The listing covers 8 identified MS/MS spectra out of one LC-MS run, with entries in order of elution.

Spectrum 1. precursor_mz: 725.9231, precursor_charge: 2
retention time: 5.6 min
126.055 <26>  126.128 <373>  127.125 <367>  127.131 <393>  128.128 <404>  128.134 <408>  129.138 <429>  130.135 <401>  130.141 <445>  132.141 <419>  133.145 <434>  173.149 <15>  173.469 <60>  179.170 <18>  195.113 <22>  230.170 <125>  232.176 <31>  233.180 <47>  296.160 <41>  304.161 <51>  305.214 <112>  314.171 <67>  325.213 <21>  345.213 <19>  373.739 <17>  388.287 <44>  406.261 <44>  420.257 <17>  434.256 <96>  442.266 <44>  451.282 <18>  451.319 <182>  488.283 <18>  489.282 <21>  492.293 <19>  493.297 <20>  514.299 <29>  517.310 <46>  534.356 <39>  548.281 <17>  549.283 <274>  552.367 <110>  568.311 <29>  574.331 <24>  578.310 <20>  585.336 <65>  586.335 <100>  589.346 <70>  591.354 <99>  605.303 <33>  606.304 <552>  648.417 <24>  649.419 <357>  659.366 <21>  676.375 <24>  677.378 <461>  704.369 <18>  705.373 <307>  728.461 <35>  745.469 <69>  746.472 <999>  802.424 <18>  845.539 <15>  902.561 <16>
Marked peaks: 451.32 y1 +K[iTRAQ8plex] | 552.37 y2 +T | 649.42 y3 +P | 746.47 y4 +P | 373.74 y4(2+) | 845.54 y5 +V | 902.56 y6 +G | 434.26 b1 +[iTRAQ8plex]-E | 549.28 b2 +D | 606.30 b3 +G | 705.37 b4 +V | 802.42 b5 +P | 534.36 y2-H2O | 728.46 y4-H2O | 406.26 a1 | 578.31 a3 | 677.38 a4 | 296.16 internal-PPT | 305.21 cleaved tag
Top candidate: [iTRAQ8plex]-EDGVPPTK[iTRAQ8plex]
Estimated confidence: secure

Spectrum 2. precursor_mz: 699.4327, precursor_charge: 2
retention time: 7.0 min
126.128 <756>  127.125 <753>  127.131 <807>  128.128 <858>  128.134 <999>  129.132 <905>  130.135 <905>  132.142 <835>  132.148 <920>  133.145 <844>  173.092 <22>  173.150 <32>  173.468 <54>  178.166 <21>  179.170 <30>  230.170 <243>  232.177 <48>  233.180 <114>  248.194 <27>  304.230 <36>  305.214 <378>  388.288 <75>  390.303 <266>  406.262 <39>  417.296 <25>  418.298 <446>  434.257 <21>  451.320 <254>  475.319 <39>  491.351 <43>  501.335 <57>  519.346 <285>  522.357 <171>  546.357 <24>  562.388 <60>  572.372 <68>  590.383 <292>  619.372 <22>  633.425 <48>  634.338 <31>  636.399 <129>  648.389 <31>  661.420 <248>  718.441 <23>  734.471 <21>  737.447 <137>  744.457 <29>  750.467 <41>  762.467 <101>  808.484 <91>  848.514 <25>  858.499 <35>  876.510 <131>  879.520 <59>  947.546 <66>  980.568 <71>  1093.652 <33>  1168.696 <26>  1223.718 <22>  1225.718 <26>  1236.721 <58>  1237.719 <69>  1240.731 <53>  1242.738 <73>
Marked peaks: 451.32 y1 +K[iTRAQ8plex] | 522.36 y2 +A | 636.40 y3 +N | 737.45 y4 +T | 808.48 y5 +A | 879.52 y6 +A | 980.57 y7 +T | 418.30 b1 +[iTRAQ8plex]-L | 519.35 b2 +T | 590.38 b3 +A | 661.42 b4 +A | 762.47 b5 +T | 876.51 b6 +N | 947.55 b7 +A | 619.37 y3-NH3 | 501.34 b2-H2O | 572.37 b3-H2O | 744.46 b5-H2O | 858.50 b6-H2O | 390.30 a1 | 491.35 a2 | 562.39 a3 | 633.43 a4 | 734.47 a5 | 848.51 a6 | 305.21 cleaved tag
Top candidate: [iTRAQ8plex]-LTAATNAK[iTRAQ8plex]
Estimated confidence: secure

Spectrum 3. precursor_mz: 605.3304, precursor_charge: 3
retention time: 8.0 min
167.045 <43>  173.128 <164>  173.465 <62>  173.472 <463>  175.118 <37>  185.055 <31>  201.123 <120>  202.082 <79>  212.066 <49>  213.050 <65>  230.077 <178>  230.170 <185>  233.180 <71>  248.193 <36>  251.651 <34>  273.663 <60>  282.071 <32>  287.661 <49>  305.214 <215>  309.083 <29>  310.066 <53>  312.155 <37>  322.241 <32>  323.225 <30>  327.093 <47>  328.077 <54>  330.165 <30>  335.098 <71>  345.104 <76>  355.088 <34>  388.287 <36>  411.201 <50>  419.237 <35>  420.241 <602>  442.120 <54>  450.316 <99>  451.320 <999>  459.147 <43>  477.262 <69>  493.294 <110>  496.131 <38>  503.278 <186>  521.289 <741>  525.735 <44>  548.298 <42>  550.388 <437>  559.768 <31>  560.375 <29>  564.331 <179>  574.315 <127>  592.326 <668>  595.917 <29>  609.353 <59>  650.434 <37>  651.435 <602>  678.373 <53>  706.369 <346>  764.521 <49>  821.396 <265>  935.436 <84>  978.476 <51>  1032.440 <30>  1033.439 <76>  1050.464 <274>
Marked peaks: 451.32 y1 +K[iTRAQ8plex] | 550.39 y2 +V | 651.44 y3 +T | 764.52 y4 +I | 420.24 b1 +[iTRAQ8plex]-D | 521.29 b2 +T | 592.33 b3 +A | 706.37 b4 +N | 821.40 b5 +D | 935.44 b6 +N | 1050.46 b7 +D | 503.28 b2-H2O | 574.32 b3-H2O | 1033.44 b7-NH3 | 493.29 a2 | 564.33 a3 | 678.37 a4 | 173.13 internal-TV-CO | 201.12 internal-TV | 202.08 internal-ND-CO | 230.08 internal-ND | 312.16 internal-DIT-H2O | 330.17 internal-DIT | 345.10 internal-DND | 459.15 internal-NDND | 305.21 cleaved tag
Top candidate: [iTRAQ8plex]-DTANDNDITVK[iTRAQ8plex]
Estimated confidence: secure

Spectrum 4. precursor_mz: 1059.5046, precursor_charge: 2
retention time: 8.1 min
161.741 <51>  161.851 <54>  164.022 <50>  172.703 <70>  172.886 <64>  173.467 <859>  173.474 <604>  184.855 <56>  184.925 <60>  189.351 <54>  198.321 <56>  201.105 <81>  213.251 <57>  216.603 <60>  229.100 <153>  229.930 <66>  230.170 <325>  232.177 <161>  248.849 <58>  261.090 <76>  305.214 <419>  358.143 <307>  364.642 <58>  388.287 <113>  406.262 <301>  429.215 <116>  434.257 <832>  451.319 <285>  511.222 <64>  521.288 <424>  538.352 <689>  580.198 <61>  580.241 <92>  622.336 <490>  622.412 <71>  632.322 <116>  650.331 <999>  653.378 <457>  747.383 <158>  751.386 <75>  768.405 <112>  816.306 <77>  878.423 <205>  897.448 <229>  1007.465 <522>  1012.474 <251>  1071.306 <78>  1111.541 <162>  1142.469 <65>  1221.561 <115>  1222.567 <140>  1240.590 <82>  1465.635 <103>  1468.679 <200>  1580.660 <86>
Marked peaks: 451.32 y1 +K[iTRAQ8plex] | 538.35 y2 +S | 653.38 y3 +D | 768.41 y4 +D | 897.45 y5 +E | 1012.47 y6 +D | 1111.54 y7 +V | 1240.59 y8 +E | 1468.68 y10 +PM | 434.26 b1 +[iTRAQ8plex]-E | 521.29 b2 +S | 650.33 b3 +E | 747.38 b4 +P | 878.42 b5 +M | 1007.47 b6 +E | 1221.56 b8 +VD | 1465.64 b10 +ED | 1580.66 b11 +D | 1222.57 y8-H2O | 632.32 b3-H2O | 406.26 a1 | 622.34 a3 | 201.11 internal-PM-CO | 229.10 internal-PM | 261.09 internal-ME | 358.14 internal-EPM | 305.21 cleaved tag
Top candidate: [iTRAQ8plex]-ESEPMEVDEDDSK[iTRAQ8plex]
Estimated confidence: secure

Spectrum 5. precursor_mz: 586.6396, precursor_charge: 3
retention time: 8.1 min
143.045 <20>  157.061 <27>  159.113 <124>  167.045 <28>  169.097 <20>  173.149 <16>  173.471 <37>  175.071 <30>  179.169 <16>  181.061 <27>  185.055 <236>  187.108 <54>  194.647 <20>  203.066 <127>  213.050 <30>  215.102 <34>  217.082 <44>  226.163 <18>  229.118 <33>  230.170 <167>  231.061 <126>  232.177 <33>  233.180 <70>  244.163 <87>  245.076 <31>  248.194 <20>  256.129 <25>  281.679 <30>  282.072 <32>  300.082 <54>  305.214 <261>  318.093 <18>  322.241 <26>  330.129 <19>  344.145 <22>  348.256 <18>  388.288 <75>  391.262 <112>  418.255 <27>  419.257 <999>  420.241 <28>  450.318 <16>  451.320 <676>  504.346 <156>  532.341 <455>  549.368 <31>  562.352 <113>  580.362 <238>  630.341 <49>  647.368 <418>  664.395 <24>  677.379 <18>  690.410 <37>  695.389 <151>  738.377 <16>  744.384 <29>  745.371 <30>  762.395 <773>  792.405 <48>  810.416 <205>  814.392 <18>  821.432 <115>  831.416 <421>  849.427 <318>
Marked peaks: 451.32 y1 +K[iTRAQ8plex] | 226.16 y1(2+) | 580.36 y2 +E | 695.39 y3 +D | 810.42 y4 +D | 419.26 b1 +[iTRAQ8plex]-N | 532.34 b2 +L | 647.37 b3 +D | 762.40 b4 +D | 849.43 b5 +S | 562.35 y2-H2O | 281.68 y2-H2O(2+) | 677.38 y3-H2O | 792.41 y4-H2O | 630.34 b3-NH3 | 744.38 b4-H2O | 745.37 b4-NH3 | 831.42 b5-H2O | 391.26 a1 | 504.35 a2 | 821.43 a5 | 159.11 internal-SV-CO | 169.10 internal-SV-H2O | 175.07 internal-DS-CO | 185.06 internal-DS-H2O | 187.11 internal-SV | 203.07 internal-DS | 215.10 internal-VD | 217.08 internal-DE-CO | 229.12 internal-LD | 231.06 internal-DD | 245.08 internal-DE | 300.08 internal-DDS-H2O | 318.09 internal-DDS | 330.13 internal-VDD | 344.15 internal-LDD | 305.21 cleaved tag
Top candidate: [iTRAQ8plex]-NLDDSVDDEK[iTRAQ8plex]
Estimated confidence: secure

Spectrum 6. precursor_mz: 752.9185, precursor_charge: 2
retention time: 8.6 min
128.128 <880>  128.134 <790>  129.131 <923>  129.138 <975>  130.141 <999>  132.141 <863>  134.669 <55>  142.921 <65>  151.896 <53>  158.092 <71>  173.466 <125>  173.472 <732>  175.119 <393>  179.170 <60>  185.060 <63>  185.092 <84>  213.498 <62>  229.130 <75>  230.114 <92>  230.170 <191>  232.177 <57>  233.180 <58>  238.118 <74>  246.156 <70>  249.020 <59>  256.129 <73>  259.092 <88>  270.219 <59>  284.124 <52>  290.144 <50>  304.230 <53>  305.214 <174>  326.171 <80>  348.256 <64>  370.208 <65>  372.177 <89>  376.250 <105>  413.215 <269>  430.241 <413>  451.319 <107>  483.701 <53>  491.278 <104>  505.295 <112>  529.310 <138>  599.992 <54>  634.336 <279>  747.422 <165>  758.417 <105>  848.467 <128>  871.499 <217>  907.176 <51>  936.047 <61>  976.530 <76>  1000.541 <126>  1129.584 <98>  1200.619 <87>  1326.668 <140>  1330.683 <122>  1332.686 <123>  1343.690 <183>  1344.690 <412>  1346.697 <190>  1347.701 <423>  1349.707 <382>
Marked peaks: 175.12 y1 +R | 246.16 y2 +A | 430.24 y4 +PS | 529.31 y5 +V | 758.42 y7 +TQ | 871.50 y8 +L | 1000.54 y9 +E | 1129.58 y10 +E | 376.25 b1 +[iTRAQ8plex]-A | 505.30 b2 +E | 634.34 b3 +E | 747.42 b4 +L | 848.47 b5 +T | 976.53 b6 +Q | 158.09 y1-NH3 | 229.13 y2-NH3 | 413.22 y4-NH3 | 348.26 a1 | 238.12 internal-PSA-H2O | 256.13 internal-PSA | 372.18 internal-EEL | 305.21 cleaved tag
Top candidate: [iTRAQ8plex]-AEELTQVPSAR
Estimated confidence: secure

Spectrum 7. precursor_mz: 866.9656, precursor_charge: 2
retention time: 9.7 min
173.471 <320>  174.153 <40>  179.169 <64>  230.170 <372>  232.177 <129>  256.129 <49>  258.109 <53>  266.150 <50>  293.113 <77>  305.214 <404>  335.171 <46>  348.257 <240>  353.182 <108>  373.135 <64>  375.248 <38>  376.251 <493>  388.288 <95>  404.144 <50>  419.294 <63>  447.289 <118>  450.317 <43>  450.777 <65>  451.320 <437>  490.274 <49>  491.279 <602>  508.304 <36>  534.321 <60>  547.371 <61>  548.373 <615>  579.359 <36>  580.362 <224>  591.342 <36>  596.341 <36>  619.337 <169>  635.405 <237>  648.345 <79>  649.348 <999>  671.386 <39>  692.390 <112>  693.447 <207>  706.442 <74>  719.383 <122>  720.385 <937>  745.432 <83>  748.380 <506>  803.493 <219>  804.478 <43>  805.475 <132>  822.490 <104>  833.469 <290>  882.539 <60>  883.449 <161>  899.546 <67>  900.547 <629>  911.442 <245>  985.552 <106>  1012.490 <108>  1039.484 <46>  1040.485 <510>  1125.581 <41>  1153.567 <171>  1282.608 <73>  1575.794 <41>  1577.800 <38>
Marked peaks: 451.32 y1 +K[iTRAQ8plex] | 580.36 y2 +E | 693.45 y3 +I | 822.49 y4 +E | 985.55 y5 +Y | 376.25 b1 +[iTRAQ8plex]-A | 491.28 b2 +D | 619.34 b3 +Q | 748.38 b4 +E | 911.44 b5 +Y | 1040.49 b6 +E | 1153.57 b7 +I | 1282.61 b8 +E | 804.48 y4-H2O | 348.26 a1 | 591.34 a3 | 720.39 a4 | 883.45 a5 | 1012.49 a6 | 1125.58 a7 | 373.14 internal-DQE | 305.21 cleaved tag
Top candidate: [iTRAQ8plex]-ADQEYEIEK[iTRAQ8plex]
Estimated confidence: secure

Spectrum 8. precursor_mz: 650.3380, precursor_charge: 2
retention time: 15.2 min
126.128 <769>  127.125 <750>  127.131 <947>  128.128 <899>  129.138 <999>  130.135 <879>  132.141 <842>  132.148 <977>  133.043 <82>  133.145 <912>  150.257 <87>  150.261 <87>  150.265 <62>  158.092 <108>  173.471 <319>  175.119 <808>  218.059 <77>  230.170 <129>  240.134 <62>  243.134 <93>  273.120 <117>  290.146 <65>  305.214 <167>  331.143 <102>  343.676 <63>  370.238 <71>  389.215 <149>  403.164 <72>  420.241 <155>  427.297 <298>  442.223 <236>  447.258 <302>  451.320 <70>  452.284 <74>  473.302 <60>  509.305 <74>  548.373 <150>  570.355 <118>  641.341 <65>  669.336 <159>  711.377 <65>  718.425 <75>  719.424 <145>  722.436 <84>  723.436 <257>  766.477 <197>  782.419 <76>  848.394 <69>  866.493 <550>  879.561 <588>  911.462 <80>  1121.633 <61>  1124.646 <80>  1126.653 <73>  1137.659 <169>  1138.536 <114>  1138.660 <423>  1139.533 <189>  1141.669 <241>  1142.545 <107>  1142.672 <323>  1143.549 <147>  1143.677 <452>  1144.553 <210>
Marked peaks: 175.12 y1 +R | 290.15 y2 +D | 389.22 y3 +V | 848.39 y7 | 452.28 b1 +[iTRAQ8plex]-F | 509.31 b2 +G | 669.34 b3 +C[Carbamidomethyl] | 782.42 b4 +L | 911.46 b5 +E | 158.09 y1-NH3 | 273.12 y2-NH3 | 641.34 prec-H2O(2+) | 133.04 imm(C(cam)) | 305.21 cleaved tag
Top candidate: [iTRAQ8plex]-FGC[Carbamidomethyl]LEVDR
Estimated confidence: probable

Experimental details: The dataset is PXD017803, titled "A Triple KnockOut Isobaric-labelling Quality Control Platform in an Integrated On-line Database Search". Sample: Saccharomyces cerevisiae. The proteins were cleaved with trypsin. The spectra were recorded with HCD fragmentation.